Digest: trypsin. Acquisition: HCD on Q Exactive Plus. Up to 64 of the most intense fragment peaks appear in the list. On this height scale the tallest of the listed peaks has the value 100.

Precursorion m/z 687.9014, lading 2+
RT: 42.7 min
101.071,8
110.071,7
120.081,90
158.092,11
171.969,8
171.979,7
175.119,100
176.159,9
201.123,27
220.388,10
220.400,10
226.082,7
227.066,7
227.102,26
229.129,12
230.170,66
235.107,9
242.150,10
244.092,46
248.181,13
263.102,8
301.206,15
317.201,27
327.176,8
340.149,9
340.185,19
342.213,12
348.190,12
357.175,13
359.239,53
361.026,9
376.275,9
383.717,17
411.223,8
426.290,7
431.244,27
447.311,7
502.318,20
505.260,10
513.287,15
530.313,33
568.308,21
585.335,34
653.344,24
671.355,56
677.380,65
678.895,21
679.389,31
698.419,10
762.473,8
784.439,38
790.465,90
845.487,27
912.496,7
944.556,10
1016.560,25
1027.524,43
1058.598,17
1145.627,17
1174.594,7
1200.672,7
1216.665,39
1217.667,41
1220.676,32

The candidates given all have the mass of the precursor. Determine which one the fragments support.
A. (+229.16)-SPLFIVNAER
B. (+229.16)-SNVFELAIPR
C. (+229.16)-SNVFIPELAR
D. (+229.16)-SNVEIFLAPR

C. b and y ions that find a matching peak: 4 for A, 10 for B, 14 for C and 8 for D.

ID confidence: confident
Identified fragments: y1 175.12 | y3 359.24 | y5 585.34 | y6 698.42 | y7 845.49 | y8 944.56 | y9 1058.60 | b1 317.20 | b2 431.24 | b3 530.31 | b4 677.38 | b5 790.47 | b7 1016.56 | b9 1200.67 | y1-NH3 158.09 | y2-NH3 229.13 | y3-NH3 342.21 | y5-NH3 568.31 | b3-NH3 513.29 | a3 502.32 | a5 762.47 | precursor-H2O++ 678.90 | precursor-NH3++ 679.39 | int. PE 227.10 | int. IPE 340.19 | int. PELA 411.22 | Imm-F 120.08 | tag ion 230.17